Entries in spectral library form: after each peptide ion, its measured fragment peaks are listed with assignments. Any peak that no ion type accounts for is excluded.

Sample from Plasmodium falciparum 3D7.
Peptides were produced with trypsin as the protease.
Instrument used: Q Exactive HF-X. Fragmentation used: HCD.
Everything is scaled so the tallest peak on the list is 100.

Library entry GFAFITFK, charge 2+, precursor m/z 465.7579
(86.097, 77) (immonium L/I)
(120.081, 92) (immonium F)
(177.103, 100) (a2)
(205.096, 51) (b2)
(294.182, 28) (y2)
(332.200, 11) (internal AFI)
(395.231, 20) (y3)
(655.378, 19) (y5)
(726.420, 22) (y6)
Match confidence: 95%

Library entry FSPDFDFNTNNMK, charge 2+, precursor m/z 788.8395
(120.081, 100) (immonium F)
(129.103, 46) (y1-H2O)
(147.113, 31) (y1)
(185.093, 31) (internal SP)
(207.114, 27) (a2)
(213.087, 80) (internal PD)
(235.108, 21) (b2)
(300.121, 6) (internal SPD)
(360.158, 15) (internal PDF)
(392.197, 7) (y3)
(475.185, 22) (internal PDFD)
(506.240, 8) (y4)
(594.260, 7) (b5)
(607.286, 16) (y5)
(671.792, 26) (y11^2)
(721.334, 25) (y6)
(868.395, 32) (y7)
(983.437, 28) (y8)
(1130.492, 30) (y9)
(1245.520, 27) (y10)
(1342.576, 18) (y11)
Match confidence: 99%

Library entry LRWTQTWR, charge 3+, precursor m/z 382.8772
(84.045, 24) (immonium Q-NH3)
(86.097, 100) (immonium L/I)
(175.119, 28) (y1)
(253.166, 16) (b2-NH3)
(270.193, 13) (b2)
(361.200, 12) (y2)
(462.247, 31) (y3)
(539.308, 10) (b4-H2O)
(557.317, 7) (b4)
(573.282, 12) (y4-NH3)
(590.310, 6) (y4)
Match confidence: 99%